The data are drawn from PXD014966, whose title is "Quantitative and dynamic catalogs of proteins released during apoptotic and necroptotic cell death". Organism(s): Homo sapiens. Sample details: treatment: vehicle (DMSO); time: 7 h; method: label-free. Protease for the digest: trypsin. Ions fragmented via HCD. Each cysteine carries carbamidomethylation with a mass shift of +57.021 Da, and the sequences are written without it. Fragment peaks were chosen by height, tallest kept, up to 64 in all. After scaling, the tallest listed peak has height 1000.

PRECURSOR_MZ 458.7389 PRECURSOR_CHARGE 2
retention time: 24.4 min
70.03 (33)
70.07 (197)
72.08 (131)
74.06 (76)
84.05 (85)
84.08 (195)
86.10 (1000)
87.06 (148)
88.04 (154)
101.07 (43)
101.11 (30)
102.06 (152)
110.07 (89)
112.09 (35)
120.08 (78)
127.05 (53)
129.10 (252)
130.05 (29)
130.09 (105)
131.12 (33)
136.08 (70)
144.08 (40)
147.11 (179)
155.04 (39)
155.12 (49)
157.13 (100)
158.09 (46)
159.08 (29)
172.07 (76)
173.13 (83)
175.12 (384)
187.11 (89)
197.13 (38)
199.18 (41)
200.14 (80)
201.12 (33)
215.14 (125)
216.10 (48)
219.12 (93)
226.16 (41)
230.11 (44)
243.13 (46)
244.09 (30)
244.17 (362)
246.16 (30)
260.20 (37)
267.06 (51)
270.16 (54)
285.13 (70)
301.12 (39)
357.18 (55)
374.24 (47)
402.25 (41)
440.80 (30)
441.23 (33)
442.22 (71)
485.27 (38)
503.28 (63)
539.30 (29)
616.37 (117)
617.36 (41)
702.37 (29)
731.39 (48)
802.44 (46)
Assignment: NGELENIK (99%)
Modifications: none
Molecular formula: C38H65N11O15
Calculated mass: 915.4662 Da
Share of listed intensity explained: 45%
Protein match: Platelet-activating factor acetylhydrolase IB subunit alpha2 (PAFAH1B2, P68402)
Measured neutral mass: 915.463 Da
Stretches of unproven order: none
Labelled peaks: {"147.11": "y1", "260.20": "y2", "374.24": "y3", "503.28": "y4", "616.37": "y5", "802.44": "y7", "172.07": "b2", "301.12": "b3", "129.10": "y1-H2O", "130.09": "y1-NH3", "485.27": "y4-H2O", "155.04": "b2-NH3", "87.06": "a1", "144.08": "a2", "357.18": "LEN internal", "84.05": "imm E-H2O", "84.08": "imm K-NH3", "86.10": "imm L/I", "101.11": "imm K", "102.06": "imm E"}